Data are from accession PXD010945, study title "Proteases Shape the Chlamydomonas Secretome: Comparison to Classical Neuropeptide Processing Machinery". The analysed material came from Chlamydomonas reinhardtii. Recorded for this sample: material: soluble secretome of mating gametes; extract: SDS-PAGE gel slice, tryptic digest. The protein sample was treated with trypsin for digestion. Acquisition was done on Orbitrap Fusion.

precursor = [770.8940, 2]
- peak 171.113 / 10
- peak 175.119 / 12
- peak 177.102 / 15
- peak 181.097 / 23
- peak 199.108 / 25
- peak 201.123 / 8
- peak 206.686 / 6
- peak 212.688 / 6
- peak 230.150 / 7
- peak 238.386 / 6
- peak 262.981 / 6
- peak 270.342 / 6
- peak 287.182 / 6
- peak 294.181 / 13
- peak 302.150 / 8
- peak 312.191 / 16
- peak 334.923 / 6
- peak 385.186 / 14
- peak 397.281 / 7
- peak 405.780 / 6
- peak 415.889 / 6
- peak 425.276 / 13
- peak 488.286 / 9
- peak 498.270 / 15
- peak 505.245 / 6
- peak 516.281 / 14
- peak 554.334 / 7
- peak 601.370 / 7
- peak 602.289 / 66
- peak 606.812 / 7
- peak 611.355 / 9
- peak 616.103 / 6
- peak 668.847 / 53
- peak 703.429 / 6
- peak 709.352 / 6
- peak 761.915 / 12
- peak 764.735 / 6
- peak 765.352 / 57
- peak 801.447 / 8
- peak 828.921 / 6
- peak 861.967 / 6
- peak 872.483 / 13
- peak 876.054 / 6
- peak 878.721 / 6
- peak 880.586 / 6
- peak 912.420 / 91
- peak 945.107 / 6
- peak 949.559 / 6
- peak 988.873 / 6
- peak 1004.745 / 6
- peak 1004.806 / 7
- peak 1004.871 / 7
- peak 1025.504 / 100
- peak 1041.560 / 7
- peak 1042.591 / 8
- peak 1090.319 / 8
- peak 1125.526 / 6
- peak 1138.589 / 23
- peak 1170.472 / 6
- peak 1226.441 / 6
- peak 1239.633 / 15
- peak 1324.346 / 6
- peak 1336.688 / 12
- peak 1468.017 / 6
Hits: {"GFPTILFYPAGSDR": 0.99}
Molecular formula: C73H105N17O20
Theoretical neutral mass: 1539.7722 Da
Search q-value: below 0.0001
From protein: Protein disulfide-isomerase (PDI, O48949)
Residues: 465-478
Taxon: Chlamydomonas reinhardtii
Neutral mass: 1539.773 Da
Fragment matches: 171.11: int PT-CO, 175.12: y1, 177.10: a2, 181.10: int PT-H2O, 199.11: int PT, 294.18: int PTI-H2O, 302.15: b3, 312.19: int PTI, 385.19: b4-H2O, 425.28: int PTIL, 488.29: a5, 498.27: b5-H2O, 516.28: b5, 602.29: y6, 611.36: b6-H2O, 668.85: y12²⁺, 765.35: y7, 912.42: y8, 1025.50: y9, 1138.59: y10, 1239.63: y11, 1336.69: y12